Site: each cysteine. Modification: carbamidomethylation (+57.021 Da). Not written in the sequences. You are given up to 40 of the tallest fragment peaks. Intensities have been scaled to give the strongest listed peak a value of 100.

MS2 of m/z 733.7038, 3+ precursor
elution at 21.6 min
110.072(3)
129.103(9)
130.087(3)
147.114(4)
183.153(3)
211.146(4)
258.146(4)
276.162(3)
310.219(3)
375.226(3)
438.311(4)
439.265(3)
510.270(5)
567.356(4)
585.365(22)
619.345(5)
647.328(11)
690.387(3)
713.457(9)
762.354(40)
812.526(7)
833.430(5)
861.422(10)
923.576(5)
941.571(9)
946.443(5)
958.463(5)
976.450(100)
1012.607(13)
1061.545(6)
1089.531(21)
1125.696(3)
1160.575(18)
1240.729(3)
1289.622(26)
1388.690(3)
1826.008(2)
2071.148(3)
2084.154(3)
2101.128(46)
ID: (+42.01)-S(+79.97)RELHDVDLAEVKPLVEK, 90%
Formula: C93H156N25O34P; Mass error: -4.0 ppm; Intensity explained: 78%; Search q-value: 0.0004; Taxon: Mus musculus; Neutral mass: 2198.090 Da; Stretches of unproven order: S1-V7, P14-L15, V16-E17
Matched peaks: [(110.072, "imm. H"), (129.103, "y1-H2O"), (130.087, "y1-NH3"), (147.114, "y1"), (211.146, "internal PL"), (258.146, "y2-H2O"), (375.226, "y3"), (438.311, "internal VKPL"), (510.270, "b4-H3PO4"), (567.356, "y5-H2O"), (585.365, "y5"), (647.328, "b5-H3PO4"), (713.457, "y6"), (762.354, "b6-H3PO4"), (812.526, "y7"), (861.422, "b7-H3PO4"), (941.571, "y8"), (976.450, "b8-H3PO4"), (1012.607, "y9"), (1089.531, "b9-H3PO4"), (1125.696, "y10"), (1160.575, "b10-H3PO4"), (1240.729, "y11"), (1289.622, "b11-H3PO4"), (1388.690, "b12-H3PO4"), (1826.008, "b16-H3PO4")]

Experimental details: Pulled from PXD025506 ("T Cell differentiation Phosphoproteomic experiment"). The sample was sourced from Mus musculus. Sample conditions: strain: D10.G4.1 T cell line; material: CD4+ T cells; time: 10 min; medium: RPMI 1640 with 10% fetal bovine serum and IL-2; extract: Fe-NTA phosphopeptide enrichment of tryptic digest. Digest: trypsin. The mass spectrometer was Q Exactive HF.